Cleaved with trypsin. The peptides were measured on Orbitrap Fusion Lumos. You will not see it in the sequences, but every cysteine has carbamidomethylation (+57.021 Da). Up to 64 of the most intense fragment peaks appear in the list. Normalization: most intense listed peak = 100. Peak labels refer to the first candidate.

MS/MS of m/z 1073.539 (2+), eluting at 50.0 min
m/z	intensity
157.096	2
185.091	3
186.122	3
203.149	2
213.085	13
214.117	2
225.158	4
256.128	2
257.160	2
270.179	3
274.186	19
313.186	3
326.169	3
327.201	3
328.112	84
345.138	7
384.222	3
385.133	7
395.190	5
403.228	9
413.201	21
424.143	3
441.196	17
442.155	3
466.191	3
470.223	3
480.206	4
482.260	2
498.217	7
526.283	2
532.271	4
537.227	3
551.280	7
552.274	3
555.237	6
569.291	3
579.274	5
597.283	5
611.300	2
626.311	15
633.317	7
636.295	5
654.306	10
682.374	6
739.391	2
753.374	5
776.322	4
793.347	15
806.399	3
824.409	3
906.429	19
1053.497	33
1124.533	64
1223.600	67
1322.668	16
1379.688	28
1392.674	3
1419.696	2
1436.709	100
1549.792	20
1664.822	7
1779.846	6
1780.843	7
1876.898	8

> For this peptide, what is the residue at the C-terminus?
Residue: arginine (R).

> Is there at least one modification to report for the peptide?
Yes; dimethylation on R20.

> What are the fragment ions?
m/z 203.149: y1 +R[Dimethyl]
m/z 274.186: y2 +A
m/z 403.228: y3 +E
m/z 532.271: y4 +E
m/z 633.317: y5 +T
m/z 793.347: y6 +C
m/z 906.429: y7 +L
m/z 1053.497: y8 +F
m/z 1124.533: y9 +A
m/z 1223.600: y10 +V
m/z 1322.668: y11 +V
m/z 1379.688: y12 +G
m/z 1436.709: y13 +G
m/z 1549.792: y14 +I
m/z 1664.822: y15 +D
m/z 1779.846: y16 +D
m/z 1876.898: y17 +P
m/z 157.096: b2 +VG
m/z 270.179: b3 +L
m/z 482.260: b5 +PD
m/z 597.283: b6 +D
m/z 824.409: b9 +IGG
m/z 186.122: y1-NH3
m/z 257.160: y2-NH3
m/z 776.322: y6-NH3
m/z 1419.696: y13-NH3
m/z 579.274: b6-H2O
m/z 806.399: b9-H2O
m/z 569.291: a6
m/z 185.091: internal-PD-CO
m/z 213.085: internal-PD
m/z 214.117: internal-GGV
m/z 313.186: internal-GGVV
m/z 326.169: internal-LPD
m/z 327.201: internal-IGGV
m/z 328.112: internal-PDD
m/z 441.196: internal-LPDD
m/z 498.217: internal-PDDIG
m/z 555.237: internal-PDDIGG
m/z 1780.843: y16 13C

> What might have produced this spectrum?
VGLPDDIGGVVAFLCTEEAR[Dimethyl]
Certainty: fairly high, 90%

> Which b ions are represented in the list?
b2, b3, b5, b6 and b9.